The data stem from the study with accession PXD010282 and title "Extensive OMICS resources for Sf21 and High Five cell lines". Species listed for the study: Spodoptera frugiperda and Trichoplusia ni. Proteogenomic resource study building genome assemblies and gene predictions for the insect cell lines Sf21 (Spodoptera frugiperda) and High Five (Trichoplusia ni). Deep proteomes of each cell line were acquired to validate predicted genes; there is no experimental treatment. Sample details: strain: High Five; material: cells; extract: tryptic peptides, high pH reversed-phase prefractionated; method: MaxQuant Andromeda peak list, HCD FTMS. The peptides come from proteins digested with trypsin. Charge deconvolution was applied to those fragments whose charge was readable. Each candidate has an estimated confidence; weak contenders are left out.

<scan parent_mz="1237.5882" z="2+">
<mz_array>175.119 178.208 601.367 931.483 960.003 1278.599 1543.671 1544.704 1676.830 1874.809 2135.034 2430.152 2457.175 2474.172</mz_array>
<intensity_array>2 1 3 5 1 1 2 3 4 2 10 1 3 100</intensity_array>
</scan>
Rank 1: (pyro)-QLDSELERLETMDTNDLEAIR
Confidence: fairly high, 90%
Chemical formula: C102H168N28O41S | Theoretical neutral mass: 2473.1642 Da | Matched intensity: 91% | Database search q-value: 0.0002 | Source protein: Thioredoxin domain-containing protein 9 (LOC113491665, A0A7E5V8D0) | Organism: Trichoplusia ni | Neutral mass: 2473.162 Da | Stretches of unproven order: Q1-D3, S4-E7, R8-E10, T11-D13, T14-D16, L17-I20
Labelled peaks:
- 175.119: y1
- 601.367: y5
- 931.483: y8
- 1278.599: y11
- 1676.830: y14
- 2135.034: y18
- 2474.172: precursor